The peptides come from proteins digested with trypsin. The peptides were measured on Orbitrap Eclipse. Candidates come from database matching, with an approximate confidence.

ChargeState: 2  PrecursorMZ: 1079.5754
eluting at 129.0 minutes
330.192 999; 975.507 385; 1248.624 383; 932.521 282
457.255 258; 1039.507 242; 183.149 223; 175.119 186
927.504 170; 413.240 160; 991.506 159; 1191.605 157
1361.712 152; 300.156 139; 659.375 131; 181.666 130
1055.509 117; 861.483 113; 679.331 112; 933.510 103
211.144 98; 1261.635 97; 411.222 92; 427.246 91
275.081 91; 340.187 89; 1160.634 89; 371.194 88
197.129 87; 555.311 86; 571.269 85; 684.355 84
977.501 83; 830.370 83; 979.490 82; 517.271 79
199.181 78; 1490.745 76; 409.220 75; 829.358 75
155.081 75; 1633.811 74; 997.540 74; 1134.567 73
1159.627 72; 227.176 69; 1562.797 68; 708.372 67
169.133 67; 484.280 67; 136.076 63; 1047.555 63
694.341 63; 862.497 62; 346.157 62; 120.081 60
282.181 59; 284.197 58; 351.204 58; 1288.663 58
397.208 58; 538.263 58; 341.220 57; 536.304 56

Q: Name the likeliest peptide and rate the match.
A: ILGEIAAELGGSDAPILEYAR
Confidence in the match: secure
Lower-ranked matches: n/a

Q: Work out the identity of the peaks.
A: 136.076 = Y immonium | 175.119 = y1 | 199.181 = a2 | 227.176 = b2 | 282.181 = API internal | 284.197 = b3 | 300.156 = LGE internal | 371.194 = GEIA internal | 397.208 = DAPI internal | 409.220 = y3 | 413.240 = b4 | 538.263 = y4 | 861.483 = y7 | 932.521 = y8 | 1047.555 = y9 | 1191.605 = y11 | 1248.624 = y12 | 1361.712 = y13 | 1490.745 = y14

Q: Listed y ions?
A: y1, y3, y4, y7, y8, y9, y11, y12, y13 and y14.

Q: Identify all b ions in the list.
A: b2, b3 and b4.

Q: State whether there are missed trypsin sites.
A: There are none.